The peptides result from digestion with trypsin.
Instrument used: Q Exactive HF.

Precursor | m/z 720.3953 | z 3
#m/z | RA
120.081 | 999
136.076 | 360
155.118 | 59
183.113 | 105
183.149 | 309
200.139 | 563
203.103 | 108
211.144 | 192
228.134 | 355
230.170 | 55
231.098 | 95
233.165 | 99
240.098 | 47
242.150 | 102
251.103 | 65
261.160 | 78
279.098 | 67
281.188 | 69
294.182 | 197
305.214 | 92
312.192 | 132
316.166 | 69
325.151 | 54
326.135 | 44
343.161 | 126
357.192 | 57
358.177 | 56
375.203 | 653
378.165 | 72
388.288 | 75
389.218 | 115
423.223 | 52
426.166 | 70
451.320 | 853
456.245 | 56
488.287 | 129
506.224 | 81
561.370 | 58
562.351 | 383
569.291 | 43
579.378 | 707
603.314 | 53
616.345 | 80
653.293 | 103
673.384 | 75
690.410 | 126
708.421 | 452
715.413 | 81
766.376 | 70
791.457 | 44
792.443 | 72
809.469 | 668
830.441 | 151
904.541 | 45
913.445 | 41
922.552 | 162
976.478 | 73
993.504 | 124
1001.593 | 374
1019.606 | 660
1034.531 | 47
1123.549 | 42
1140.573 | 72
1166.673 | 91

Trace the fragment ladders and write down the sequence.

Precursor at m/z 720.3953 and 3+, hence neutral mass 2158.164 Da.

y series, C-terminal residue first, counted from water plus a proton (19.018):
y1 451.320: +432.302 = K(+304.21)
y2 579.378: +128.058 = Q
y3 708.421: +129.043 = E
y4 809.469: +101.048 = T
y5 922.552: +113.083 = L/I
y6 1019.606: +97.054 = P
y7 1166.673: +147.067 = F
Beyond the last y ion, up to the whole peptide (MH+): 992.50 = a gap, not read here

The b series goes from the N-terminus, and its starting value is a proton (1.007):
b2 228.134: +227.127 = possibly A + R, or L/I + N, or Q + V (order not shown)
b3 375.203: +147.069 = F
b4 488.287: +113.084 = L/I
b5 616.345: +128.058 = Q
b6 715.413: +99.068 = V
b7 830.441: +115.028 = D
b8 993.504: +163.063 = Y
b9 1140.573: +147.069 = F

These singly charged ions give only part of the sequence: [227.127 Da]FLQVDYFPLTEQK[+304.2071]. Leu and Ile weigh the same, so both are written L.

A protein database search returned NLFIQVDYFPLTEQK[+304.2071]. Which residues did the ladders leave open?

NL weighs 227.127, for the gap of 227.127.
Whole peptide: calculated 2158.163 Da, measured 2158.164.

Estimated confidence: 99%
What each peak is: 451.32 -> y1; 579.38 -> y2; 708.42 -> y3; 809.47 -> y4; 922.55 -> y5; 1019.61 -> y6; 1166.67 -> y7; 228.13 -> b2; 375.20 -> b3; 488.29 -> b4; 616.35 -> b5; 715.41 -> b6; 830.44 -> b7; 993.50 -> b8; 1140.57 -> b9; 561.37 -> y2-H2O; 562.35 -> y2-NH3; 690.41 -> y3-H2O; 791.46 -> y4-H2O; 792.44 -> y4-NH3; 904.54 -> y5-H2O; 1001.59 -> y6-H2O; 357.19 -> b3-H2O; 358.18 -> b3-NH3; 976.48 -> b8-NH3; 1123.55 -> b9-NH3; 200.14 -> a2; 183.15 -> internal PL-CO; 203.10 -> internal TE-CO; 211.14 -> internal PL; 231.10 -> internal TE; 233.17 -> internal LF-CO; 242.15 -> internal IQ; 251.10 -> internal DY-CO; 261.16 -> internal LF; 279.10 -> internal DY; 294.18 -> internal PLT-H2O; 312.19 -> internal PLT; 343.16 -> internal QVD; 378.17 -> internal VDY; 389.22 -> internal FIQ; 426.17 -> internal DYF; 456.25 -> internal IQVD; 506.22 -> internal QVDY; 569.29 -> internal PLTEQ; 120.08 -> imm F; 136.08 -> imm Y; 305.21 -> whole tag